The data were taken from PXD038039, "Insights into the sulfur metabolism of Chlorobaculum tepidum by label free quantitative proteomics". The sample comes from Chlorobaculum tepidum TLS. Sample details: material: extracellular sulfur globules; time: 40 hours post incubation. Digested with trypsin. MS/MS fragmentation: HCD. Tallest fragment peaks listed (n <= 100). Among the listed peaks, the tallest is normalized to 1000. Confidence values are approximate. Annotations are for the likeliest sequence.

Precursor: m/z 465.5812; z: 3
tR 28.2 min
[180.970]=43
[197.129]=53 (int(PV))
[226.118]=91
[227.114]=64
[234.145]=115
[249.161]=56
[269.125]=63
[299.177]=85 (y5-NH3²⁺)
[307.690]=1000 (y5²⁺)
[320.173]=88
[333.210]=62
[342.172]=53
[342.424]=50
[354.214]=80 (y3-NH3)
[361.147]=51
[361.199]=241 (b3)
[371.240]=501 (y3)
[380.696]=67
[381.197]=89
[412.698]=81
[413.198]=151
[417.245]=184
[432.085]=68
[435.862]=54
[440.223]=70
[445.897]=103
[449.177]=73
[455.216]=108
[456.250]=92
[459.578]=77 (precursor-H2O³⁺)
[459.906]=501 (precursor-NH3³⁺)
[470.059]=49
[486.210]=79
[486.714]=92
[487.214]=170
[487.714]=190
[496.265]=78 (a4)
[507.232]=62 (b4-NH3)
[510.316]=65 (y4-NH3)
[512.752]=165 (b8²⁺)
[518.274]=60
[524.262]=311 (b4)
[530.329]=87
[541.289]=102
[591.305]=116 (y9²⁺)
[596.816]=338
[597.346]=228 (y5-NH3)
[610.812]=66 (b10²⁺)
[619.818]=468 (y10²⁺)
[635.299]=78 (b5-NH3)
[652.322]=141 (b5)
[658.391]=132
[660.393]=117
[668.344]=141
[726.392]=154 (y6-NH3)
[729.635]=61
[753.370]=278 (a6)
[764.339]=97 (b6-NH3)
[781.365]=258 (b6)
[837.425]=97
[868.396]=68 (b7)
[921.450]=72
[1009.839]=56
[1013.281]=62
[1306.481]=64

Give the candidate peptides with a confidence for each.
RGFYQESRPVR (secure, 99%)

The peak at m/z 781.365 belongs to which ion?
m/z 781.365 = b6; the first 6 residues (RGFYQE), charge 1+.

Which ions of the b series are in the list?
b3, b4, b5, b6, b7, b8 and b10.

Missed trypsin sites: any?
1, after R1.